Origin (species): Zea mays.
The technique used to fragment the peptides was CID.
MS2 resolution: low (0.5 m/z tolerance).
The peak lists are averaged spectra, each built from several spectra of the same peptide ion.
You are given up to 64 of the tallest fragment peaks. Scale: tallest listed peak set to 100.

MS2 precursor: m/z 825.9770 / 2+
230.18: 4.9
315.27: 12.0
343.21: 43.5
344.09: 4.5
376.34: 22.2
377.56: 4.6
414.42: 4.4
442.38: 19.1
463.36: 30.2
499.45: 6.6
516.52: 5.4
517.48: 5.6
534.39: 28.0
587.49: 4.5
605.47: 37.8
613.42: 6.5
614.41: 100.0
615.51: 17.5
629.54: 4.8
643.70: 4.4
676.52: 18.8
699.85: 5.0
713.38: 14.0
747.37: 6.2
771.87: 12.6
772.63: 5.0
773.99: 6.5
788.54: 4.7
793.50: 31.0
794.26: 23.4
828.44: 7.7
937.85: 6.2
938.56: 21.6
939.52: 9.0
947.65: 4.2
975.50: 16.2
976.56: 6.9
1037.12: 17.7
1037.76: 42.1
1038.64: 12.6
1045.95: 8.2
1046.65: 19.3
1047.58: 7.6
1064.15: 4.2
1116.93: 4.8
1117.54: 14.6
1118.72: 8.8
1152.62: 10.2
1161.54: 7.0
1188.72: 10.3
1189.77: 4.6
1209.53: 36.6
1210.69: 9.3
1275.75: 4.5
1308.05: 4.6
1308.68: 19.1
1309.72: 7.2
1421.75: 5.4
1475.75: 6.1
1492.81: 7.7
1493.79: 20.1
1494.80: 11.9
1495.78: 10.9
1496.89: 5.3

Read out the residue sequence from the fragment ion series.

The neutral mass of the precursor (m/z 825.9770, 2+) is 1649.939 Da.

The y series is read from the C-terminus and starts from water plus a proton (19.018):
y1 376.34: +357.32 = K(+229.16)
y2 463.36: +87.02 = S
y3 534.39: +71.03 = A
y4 605.47: +71.08 = A
y5 676.52: +71.05 = A
y7 938.56: +262.04 = a gap that may be D + F, or D + M(+15.99), or M + M, or V + Y (this step gives no order)
y8 1037.76: +99.20 = V
y9 1152.62: +114.86 = D
y10 1209.53: +56.91 = G
y11 1308.68: +99.15 = V
Mass difference, last y ion to MH+: 342.27 = L/I with the terminal +229.16

For the b series, read from the N-terminus and start from a proton (1.007):
b1 343.21: +342.20 = L/I with the terminal +229.16
b2 442.38: +99.17 = V
b3 499.45: +57.07 = G
b4 614.41: +114.96 = D
b5 713.38: +98.97 = V
b6 828.44: +115.06 = D
b7 975.50: +147.06 = F
b8 1046.65: +71.15 = A
b9 1117.54: +70.89 = A
b10 1188.72: +71.18 = A
b11 1275.75: +87.03 = S
(MH+ - H2O) less the final b ion: 357.19 = K(+229.16)

Result: (tmt)-LVGDVDFAAASK(tmt), 1649.939 Da (calculated). The ladders do not distinguish L from I.

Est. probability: 99%
Peak assignments: 614.41 b4 | 343.21 b1 | 1037.76 y8 | 605.47 y4 | 1209.53 y10 | 463.36 y2 | 534.39 y3 | 376.34 y1 | 938.56 y7 | 1046.65 b8 | 442.38 b2 | 1308.68 y11 | 676.52 y5 | 615.51 b4 13C | 975.50 b7 | 1117.54 b9 | 713.38 b5 | 1038.64 y8 13C | 315.27 a1 | 1188.72 b10 | 1152.62 y9 | 1210.69 y10 13C | 939.52 y7 13C | 1118.72 b9 13C | 828.44 b6 | 1047.58 b8 13C | 1309.72 y11 13C | 976.56 b7 13C | 499.45 b3 | 517.48 y3-NH3 | 516.52 y3-H2O | 1189.77 b10 13C | 1275.75 b11 | 587.49 y4-H2O | 414.42 a2 | 947.65 a7